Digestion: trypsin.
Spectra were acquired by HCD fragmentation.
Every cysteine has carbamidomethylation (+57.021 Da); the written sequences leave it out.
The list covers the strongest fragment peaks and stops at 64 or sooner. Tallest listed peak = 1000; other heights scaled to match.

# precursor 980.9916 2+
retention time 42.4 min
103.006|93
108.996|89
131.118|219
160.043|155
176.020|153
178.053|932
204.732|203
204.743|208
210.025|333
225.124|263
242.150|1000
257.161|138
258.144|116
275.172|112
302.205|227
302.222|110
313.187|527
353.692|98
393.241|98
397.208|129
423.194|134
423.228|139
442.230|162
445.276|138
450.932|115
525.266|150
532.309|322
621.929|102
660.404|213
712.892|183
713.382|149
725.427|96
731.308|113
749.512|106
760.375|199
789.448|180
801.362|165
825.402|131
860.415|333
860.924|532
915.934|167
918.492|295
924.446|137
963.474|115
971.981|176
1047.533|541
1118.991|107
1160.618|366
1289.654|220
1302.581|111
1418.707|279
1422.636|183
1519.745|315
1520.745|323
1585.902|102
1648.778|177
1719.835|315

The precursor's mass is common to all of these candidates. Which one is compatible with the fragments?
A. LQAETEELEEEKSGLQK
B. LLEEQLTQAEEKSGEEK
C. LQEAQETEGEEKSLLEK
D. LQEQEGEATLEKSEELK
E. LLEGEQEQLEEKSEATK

Choice A, LQAETEELEEEKSGLQK.

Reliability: confident
Peak assignments: b2-17 = 225.124; b2 = 242.150; y2-18 = 257.161; y2-17 = 258.144; y2 = 275.172; b3 = 313.187; b4 = 442.230; y4 = 445.276; b5-18 = 525.266; y5 = 532.309; y6 = 660.404; y13^2 = 760.375; y7 = 789.448; b7 = 801.362; y15^2 = 860.415; y15^2 13C = 860.924; y16-17^2 = 915.934; y8 = 918.492; y16^2 = 924.446; precursor-18^2 = 971.981; y9 = 1047.533; y10 = 1160.618; y11 = 1289.654; y12 = 1418.707; y13 = 1519.745; y13 13C = 1520.745; y14 = 1648.778; y15 = 1719.835